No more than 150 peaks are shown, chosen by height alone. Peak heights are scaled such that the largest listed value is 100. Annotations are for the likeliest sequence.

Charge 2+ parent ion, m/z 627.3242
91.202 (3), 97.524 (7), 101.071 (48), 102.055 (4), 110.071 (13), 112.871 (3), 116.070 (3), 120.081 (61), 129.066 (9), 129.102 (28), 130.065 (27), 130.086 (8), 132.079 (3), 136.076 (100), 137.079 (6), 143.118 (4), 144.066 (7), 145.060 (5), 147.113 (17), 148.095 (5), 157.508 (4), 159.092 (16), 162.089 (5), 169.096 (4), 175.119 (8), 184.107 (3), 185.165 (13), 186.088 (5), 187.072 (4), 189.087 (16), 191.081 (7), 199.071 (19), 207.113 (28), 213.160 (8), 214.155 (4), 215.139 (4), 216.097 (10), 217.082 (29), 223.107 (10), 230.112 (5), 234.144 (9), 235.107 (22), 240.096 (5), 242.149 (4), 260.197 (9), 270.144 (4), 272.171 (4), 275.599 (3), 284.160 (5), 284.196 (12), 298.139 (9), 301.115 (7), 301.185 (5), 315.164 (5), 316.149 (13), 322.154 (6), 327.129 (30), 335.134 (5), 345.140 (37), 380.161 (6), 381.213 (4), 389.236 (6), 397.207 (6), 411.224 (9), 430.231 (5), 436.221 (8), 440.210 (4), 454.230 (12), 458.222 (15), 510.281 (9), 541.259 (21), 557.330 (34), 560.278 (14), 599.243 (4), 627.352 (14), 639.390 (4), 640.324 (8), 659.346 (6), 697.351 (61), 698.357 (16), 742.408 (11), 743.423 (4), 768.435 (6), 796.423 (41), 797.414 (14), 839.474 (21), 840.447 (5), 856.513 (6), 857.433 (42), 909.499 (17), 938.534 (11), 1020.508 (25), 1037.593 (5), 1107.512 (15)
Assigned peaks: 147.113 [y1 +K] | 234.144 [y2 +S] | 397.207 [y3 +Y] | 454.230 [y4 +G] | 541.259 [y5 +S] | 640.324 [y6 +V] | 697.351 [y7 +G] | 796.423 [y8 +V] | 909.499 [y9 +L] | 217.082 [b2 +DT] | 345.140 [b3 +Q] | 458.222 [b4 +L] | 857.433 [b9] | 1020.508 [b10 +Y] | 1107.512 [b11 +S] | 129.102 [y1-H2O] | 130.086 [y1-NH3] | 436.221 [y4-H2O] | 510.281 [y10-H2O++] | 199.071 [b2-H2O] | 327.129 [b3-H2O] | 440.210 [b4-H2O] | 189.087 [a2] | 430.231 [a4] | 145.060 [int SG] | 185.165 [int LV-CO] | 213.160 [int LV] | 214.155 [int QL-CO] | 230.112 [int TQ] | 242.149 [int QL] | 101.071 [immonium Q] | 136.076 [immonium Y] | 137.079 [immonium Y M+1] | 698.357 [y7 M+1]
Matches: {"DTQLVGVSGYSK": "confident, 99%"}
Mods: none
Molecular formula: C54H88N14O20
Monoisotopic mass: 1252.6299 Da
Error: +3.1 ppm
Explained intensity: 56%
Bonds covered: 10 of 11
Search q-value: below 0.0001
Observed mass: 1252.634 Da
Order not fixed by the main ion series: D1-T2

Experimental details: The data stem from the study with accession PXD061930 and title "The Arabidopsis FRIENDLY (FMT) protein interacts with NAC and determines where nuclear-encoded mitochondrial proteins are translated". Species of origin: Arabidopsis thaliana. Conditions of this sample: material: seedlings; time: 8 days growth, 6 h biotin labelling; medium: liquid medium; extract: streptavidin-purified biotinylated proteins, on-bead trypsin digest. The proteins had been digested by trypsin. The instrument in this experiment was Q Exactive Plus.